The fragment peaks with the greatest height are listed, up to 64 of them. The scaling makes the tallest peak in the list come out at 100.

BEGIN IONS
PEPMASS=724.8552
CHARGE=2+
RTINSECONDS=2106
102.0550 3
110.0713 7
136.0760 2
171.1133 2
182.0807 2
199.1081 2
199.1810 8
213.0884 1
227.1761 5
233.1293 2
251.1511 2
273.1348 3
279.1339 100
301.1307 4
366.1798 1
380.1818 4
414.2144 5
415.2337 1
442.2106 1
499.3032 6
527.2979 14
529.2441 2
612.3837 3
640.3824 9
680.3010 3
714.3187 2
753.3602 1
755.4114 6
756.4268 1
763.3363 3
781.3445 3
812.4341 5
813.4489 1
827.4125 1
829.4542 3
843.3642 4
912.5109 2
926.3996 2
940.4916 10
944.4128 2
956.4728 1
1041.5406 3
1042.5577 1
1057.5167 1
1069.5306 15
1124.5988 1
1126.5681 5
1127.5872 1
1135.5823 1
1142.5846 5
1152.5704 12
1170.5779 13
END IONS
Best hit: IIYHLDGQETPY 0.99
Modifications: none; Precursor mass error: -1.7 ppm; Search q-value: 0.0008; From protein: Segment polarity protein dishevelled homolog DVL-3 (DVL3, Q92997); Taxon: Homo sapiens; Precursor neutral mass: 1447.696 Da; Order taken from the database: Y3-H4
Peak annotations: 102.06 -> imm(E), 110.07 -> imm(H), 136.08 -> imm(Y), 171.11 -> internal TP-CO, 182.08 -> y1, 199.11 -> internal TP, 199.18 -> a2, 227.18 -> b2, 251.15 -> internal HL, 273.13 -> internal YH-CO, 279.13 -> y2, 301.13 -> internal YH, 366.18 -> internal HLD, 380.18 -> y3, 414.21 -> internal IYH, 499.30 -> a4, 527.30 -> b4, 529.24 -> internal YHLD, 612.38 -> a5, 640.38 -> b5, 755.41 -> b6, 812.43 -> b7, 940.49 -> b8, 1041.54 -> a9, 1069.53 -> b9, 1142.58 -> a10, 1152.57 -> b10-H2O, 1170.58 -> b10

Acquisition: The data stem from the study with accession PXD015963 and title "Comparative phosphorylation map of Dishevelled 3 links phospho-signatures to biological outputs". Taxonomy: Homo sapiens. Conditions of this sample: strain: HEK293T; material: cells, anti-FLAG immunoprecipitate (DVL3 gel band); genotype: FLAG-DVL3 overexpression; treatment: PLK1 co-expression; extract: unenriched digest. Peptides were generated by digestion with trypsin. Fragment spectra were generated by HCD and measured on LTQ Orbitrap Elite.